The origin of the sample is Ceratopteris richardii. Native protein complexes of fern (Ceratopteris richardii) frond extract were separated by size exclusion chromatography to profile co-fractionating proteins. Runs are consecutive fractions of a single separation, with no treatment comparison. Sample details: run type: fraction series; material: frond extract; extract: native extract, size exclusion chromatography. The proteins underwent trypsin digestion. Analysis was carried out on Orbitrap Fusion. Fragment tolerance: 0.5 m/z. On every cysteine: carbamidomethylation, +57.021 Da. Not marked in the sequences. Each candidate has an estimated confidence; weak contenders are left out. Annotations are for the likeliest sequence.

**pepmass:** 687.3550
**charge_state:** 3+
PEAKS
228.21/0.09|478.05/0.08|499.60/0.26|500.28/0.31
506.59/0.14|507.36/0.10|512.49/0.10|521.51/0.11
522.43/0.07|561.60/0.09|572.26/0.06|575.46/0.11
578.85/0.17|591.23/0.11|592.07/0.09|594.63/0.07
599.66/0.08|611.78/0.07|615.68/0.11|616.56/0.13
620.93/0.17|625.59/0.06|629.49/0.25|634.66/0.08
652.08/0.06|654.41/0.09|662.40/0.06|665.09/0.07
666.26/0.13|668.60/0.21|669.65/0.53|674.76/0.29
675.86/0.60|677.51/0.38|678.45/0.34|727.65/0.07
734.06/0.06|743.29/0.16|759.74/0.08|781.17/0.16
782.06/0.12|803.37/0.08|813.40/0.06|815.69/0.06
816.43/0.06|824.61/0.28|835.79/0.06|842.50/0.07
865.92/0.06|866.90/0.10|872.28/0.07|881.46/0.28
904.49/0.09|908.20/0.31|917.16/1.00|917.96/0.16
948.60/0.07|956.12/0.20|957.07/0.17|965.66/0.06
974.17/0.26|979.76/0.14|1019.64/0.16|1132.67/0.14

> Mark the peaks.
* 228.21 = b2
* 500.28 = b5
* 512.49 = b10-H2O²⁺
* 521.51 = b10²⁺
* 575.46 = y5
* 578.85 = b11²⁺
* 611.78 = y17³⁺
* 629.49 = b12²⁺
* 743.29 = b14²⁺ or y13-H2O²⁺
* 781.17 = y14²⁺
* 803.37 = y7
* 815.69 = y15-H2O²⁺
* 824.61 = y15²⁺
* 842.50 = b16-H2O²⁺
* 881.46 = y16²⁺
* 904.49 = y8
* 908.20 = y17-H2O²⁺
* 917.16 = y17²⁺
* 948.60 = b18-H2O²⁺
* 974.17 = y18²⁺
* 1019.64 = y9
* 1132.67 = y10

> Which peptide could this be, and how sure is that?
LNANSGENKLDTIDESVLK
Conf.: very strong
Other contenders: -

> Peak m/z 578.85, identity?
The signal at m/z 578.85 corresponds to b11²⁺, namely the first 11 residues (LNANSGENKLD), charge 2+.

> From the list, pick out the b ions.
b2, b5, b10, b11 and b12.